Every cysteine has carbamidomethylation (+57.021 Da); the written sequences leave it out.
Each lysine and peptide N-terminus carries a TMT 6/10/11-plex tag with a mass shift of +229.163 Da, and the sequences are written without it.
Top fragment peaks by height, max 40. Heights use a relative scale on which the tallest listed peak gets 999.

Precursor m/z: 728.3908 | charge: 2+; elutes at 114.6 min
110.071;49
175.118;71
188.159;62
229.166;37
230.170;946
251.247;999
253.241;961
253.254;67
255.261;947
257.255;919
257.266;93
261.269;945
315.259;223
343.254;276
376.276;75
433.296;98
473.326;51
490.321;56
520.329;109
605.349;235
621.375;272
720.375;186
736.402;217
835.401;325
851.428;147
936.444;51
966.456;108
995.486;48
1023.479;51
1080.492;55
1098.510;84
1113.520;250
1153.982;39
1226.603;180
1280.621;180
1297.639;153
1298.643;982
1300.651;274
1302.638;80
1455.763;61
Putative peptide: LFDDDTSGK, probability 99%
Molecular formula: C58[13C]8H104N12[15N]2O22
Matched intensity: 35%
Backbone bonds with an ion: 8 of 8
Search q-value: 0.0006
Protein: EF-hand domain-containing protein (MGAL_10B054951, A0A8B6DQJ4)
Position in protein: 17-25
Organism: Mytilus galloprovincialis
Precursor neutral mass: 1454.767 Da
Fragment ions: 376.28 = y1, 433.30 = y2, 520.33 = y3, 621.38 = y4, 736.40 = y5, 851.43 = y6, 966.46 = y7, 1113.52 = y8, 343.25 = b1, 490.32 = b2, 605.35 = b3, 720.38 = b4, 835.40 = b5, 936.44 = b6, 1023.48 = b7, 1080.49 = b8, 315.26 = a1, 995.49 = a7, 1455.76 = parent, 230.17 = tag ion

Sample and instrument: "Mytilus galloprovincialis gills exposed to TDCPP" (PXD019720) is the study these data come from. The origin of the sample is Mytilus galloprovincialis. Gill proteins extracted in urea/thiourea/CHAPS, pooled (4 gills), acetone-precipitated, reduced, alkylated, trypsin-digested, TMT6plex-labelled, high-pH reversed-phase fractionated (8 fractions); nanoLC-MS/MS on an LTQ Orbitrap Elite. Recorded for this sample: run type: fraction series; material: gills; mixed conditions: control, solvent control (acetone) and TDCPP 10 µg/L at 7 and 28 days; extract: high pH reversed-phase peptide fraction; fraction: fraction 3. The peptides result from digestion with trypsin. The instrument in this experiment was LTQ Orbitrap Elite.